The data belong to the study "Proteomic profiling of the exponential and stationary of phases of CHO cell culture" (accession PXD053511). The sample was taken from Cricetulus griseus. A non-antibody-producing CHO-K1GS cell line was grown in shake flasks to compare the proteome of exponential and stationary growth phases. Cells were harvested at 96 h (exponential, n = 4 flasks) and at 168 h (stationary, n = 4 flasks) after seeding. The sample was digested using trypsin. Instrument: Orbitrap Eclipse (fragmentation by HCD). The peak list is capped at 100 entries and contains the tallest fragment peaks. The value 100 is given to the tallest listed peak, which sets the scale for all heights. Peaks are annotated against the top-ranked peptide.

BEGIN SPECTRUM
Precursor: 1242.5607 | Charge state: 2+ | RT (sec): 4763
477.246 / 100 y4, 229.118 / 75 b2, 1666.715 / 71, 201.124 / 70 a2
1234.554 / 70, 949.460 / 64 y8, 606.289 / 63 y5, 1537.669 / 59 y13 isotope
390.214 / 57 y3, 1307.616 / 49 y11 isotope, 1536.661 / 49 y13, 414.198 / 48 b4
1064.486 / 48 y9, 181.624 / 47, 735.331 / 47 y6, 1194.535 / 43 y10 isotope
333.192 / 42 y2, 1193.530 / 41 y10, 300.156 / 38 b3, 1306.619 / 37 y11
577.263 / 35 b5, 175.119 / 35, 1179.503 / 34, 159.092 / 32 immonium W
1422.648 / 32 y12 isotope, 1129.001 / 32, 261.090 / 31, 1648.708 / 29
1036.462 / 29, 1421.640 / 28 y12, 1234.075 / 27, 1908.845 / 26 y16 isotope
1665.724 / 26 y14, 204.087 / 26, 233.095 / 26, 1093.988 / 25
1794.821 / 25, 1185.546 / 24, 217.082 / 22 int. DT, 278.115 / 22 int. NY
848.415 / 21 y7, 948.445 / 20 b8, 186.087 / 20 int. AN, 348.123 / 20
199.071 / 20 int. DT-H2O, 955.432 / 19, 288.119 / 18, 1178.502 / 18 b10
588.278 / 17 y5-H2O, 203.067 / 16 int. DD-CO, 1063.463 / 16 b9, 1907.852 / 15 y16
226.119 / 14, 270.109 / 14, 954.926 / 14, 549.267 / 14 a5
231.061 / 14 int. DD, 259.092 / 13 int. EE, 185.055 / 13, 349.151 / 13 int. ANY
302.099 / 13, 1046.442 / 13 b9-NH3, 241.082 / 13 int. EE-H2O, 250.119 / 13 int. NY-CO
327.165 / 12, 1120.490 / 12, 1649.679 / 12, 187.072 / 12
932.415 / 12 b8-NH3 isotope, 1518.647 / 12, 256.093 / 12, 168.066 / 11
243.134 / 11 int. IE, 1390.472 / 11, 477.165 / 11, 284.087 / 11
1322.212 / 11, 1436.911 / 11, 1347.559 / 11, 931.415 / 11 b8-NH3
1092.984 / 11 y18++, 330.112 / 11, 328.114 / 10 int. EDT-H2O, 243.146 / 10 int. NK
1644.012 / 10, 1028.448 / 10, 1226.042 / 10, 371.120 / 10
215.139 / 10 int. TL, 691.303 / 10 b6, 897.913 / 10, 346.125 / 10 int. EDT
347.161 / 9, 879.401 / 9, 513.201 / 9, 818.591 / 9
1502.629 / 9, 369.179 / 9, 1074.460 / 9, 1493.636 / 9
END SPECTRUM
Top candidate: DIANYNKEDDIEDTLEESGWK (confident)
Mods: none; Calculated monoisotopic mass: 2483.0976 Da; Error: +3.7 ppm; Share of listed intensity explained: 62%; Bonds covered: 18 of 20; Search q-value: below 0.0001; Protein match: Transmembrane 9 superfamily member (Tm9sf4, A0A9J7G615); Protein positions: 310-330; Organism: Cricetulus griseus; Residues whose order the peaks leave open: D1-I2, W20-K21